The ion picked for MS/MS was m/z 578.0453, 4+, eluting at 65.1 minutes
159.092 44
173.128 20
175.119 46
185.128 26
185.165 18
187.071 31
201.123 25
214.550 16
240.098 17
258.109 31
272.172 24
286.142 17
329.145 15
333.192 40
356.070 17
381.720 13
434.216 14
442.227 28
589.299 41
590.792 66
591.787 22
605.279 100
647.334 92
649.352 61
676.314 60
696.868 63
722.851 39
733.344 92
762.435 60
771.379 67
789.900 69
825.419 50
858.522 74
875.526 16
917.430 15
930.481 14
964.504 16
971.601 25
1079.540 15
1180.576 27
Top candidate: LAEQFAAGEVLTDMSRKEWK
Confidence: 0.99
Formula: C102H161N27O32S; Calculated monoisotopic mass: 2308.1522 Da; Intensity explained: 45%; Cleavages seen: 10 of 19; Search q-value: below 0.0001; Taxon: Mus musculus; Observed mass: 2308.152 Da
Labelled peaks: 647.334 (y10^2+); 789.900 (y13^2+); 590.792 (y9^2+); 696.868 (y11^2+); 825.419 (y14^2+); 159.092 (imm. W); 589.299 (b5); 333.192 (y2); 187.071 (int. GE); 258.109 (int. EQ); 442.227 (b4); 1180.576 (y9); 185.128 (b2); 286.142 (int. GEV); 240.098 (int. EQ-H2O); 964.504 (y7); 329.145 (int. AEQ); 917.430 (b9)
Looks chimeric with: LRYGLLAAILGDKTTK/3 at m/z 578.35, with 649.352 (y6); 762.435 (y7); 858.522 (b8); 971.601 (b9)

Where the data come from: Sampled organism(s): Mus musculus. Experimental condition: material: nuclear extract; extract: GFP-trap immunoprecipitate. Protein cleavage by trypsin. Mass spectrometer Q Exactive HF-X, fragmentation HCD.